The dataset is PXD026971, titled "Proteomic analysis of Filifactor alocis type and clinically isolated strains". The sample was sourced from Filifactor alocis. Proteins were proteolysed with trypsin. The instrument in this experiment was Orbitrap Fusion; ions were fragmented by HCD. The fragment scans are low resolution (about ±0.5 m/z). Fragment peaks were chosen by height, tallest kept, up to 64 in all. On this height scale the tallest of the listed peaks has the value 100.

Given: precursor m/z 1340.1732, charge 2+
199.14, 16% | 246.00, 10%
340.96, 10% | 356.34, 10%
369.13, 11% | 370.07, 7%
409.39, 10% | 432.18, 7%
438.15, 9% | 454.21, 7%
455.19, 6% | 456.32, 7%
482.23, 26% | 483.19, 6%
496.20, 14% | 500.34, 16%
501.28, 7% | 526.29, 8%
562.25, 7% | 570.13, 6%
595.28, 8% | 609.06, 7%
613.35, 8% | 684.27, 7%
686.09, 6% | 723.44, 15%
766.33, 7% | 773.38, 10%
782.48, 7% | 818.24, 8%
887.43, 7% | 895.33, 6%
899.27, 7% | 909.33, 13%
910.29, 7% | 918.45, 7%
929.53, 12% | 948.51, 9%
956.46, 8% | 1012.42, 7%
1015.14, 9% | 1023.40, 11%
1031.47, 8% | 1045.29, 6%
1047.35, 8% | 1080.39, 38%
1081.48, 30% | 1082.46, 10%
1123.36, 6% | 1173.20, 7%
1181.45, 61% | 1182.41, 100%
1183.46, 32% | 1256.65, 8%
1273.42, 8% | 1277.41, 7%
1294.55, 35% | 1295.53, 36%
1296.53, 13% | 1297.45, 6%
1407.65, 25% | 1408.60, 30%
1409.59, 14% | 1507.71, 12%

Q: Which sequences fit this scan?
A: LIEGSISDNDEVLITGNGENLSYVK [almost certain, 99%]

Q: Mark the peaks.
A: y2 at 246.00 | y3 at 409.39 | y4 at 496.20 | y5 at 609.06 | y6 at 723.44 | y8 at 909.33 | y9 at 1023.40 | y10 at 1080.39 | y11 at 1181.45 | y12 at 1294.55 | y13 at 1407.65 | b3 at 356.34 | b5 at 500.34 | b6 at 613.35 | b9 at 929.53 | y12-NH3 at 1277.41 | b5-H2O at 482.23 | b6-H2O at 595.28 | a2 at 199.14 | b5-H2O isotope at 483.19 | y8 isotope at 910.29 | y10 isotope at 1081.48 | y12 isotope at 1295.53